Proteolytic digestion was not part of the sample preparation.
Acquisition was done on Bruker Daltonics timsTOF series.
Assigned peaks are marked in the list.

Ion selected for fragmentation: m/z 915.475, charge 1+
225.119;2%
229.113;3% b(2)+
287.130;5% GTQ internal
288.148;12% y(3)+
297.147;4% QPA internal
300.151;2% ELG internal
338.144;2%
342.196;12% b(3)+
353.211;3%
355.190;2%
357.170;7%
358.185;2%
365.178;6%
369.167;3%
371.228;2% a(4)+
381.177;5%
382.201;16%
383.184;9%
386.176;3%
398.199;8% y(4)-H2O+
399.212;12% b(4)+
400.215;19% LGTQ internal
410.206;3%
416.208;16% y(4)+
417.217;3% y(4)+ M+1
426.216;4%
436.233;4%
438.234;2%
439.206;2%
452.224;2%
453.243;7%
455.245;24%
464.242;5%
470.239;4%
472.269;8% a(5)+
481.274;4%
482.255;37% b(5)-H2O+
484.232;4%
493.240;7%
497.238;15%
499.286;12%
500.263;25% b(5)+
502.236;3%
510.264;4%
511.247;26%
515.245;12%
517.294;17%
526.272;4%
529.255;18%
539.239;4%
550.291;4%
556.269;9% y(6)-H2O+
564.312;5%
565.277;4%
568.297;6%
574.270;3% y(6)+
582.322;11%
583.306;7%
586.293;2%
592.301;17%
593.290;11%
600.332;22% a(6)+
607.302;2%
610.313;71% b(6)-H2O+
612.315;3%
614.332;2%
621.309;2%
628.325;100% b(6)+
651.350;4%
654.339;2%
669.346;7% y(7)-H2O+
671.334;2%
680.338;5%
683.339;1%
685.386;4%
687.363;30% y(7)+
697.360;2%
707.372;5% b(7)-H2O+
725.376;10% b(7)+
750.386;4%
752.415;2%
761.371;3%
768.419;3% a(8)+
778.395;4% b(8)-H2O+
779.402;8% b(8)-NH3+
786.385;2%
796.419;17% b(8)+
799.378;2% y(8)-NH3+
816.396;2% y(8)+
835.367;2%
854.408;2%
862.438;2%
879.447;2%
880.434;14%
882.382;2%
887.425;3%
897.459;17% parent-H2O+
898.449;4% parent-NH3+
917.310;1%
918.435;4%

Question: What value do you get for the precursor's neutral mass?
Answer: It comes to 914.468 Da, via (m/z − 1.00728) × 1.

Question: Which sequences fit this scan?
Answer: VELGTQPAT (high)